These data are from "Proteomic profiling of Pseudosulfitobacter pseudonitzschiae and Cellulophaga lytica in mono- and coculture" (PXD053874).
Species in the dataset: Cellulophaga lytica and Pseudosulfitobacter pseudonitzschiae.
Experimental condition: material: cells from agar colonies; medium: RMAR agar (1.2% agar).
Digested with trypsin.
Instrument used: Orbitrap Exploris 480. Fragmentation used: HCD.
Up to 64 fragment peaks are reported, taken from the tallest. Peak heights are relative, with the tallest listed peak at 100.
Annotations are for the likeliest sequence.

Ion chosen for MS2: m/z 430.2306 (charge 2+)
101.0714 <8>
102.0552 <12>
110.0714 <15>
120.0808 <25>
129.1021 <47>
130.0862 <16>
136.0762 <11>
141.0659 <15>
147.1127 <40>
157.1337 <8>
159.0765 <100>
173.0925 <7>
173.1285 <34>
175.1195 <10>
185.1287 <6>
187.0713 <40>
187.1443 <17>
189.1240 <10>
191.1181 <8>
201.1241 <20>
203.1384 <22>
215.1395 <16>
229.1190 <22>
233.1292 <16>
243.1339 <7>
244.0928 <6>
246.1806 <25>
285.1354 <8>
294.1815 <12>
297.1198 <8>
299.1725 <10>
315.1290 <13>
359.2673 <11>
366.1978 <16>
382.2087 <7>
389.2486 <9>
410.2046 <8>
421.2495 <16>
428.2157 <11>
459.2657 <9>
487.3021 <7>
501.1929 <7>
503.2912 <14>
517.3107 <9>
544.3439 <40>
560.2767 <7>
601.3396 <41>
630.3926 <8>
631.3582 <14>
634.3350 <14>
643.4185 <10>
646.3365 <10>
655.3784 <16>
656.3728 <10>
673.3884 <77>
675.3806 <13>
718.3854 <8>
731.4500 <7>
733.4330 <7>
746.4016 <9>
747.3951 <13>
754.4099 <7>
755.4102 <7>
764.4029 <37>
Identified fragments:
| m/z | ion |
|---|---|
| 102.0552 | imm. E |
| 129.1021 | y1-H2O |
| 130.0862 | y1-NH3 |
| 147.1127 | y1 |
| 159.0765 | a2 |
| 187.0713 | b2 |
| 246.1806 | y2 |
| 297.1198 | int(AEN-H2O) |
| 299.1725 | int(NAL) |
| 315.1290 | int(AEN) |
| 359.2673 | y3 |
| 428.2157 | int(ENAL) |
| 501.1929 | b5 |
| 544.3439 | y5 |
| 655.3784 | y6-H2O |
| 673.3884 | y6 |
Peptide: DAENALVK (98%)
Formula: C36H62N10O14
Calculated monoisotopic mass: 858.4447 Da
Intensity explained: 43%
Bonds covered: 5 of 7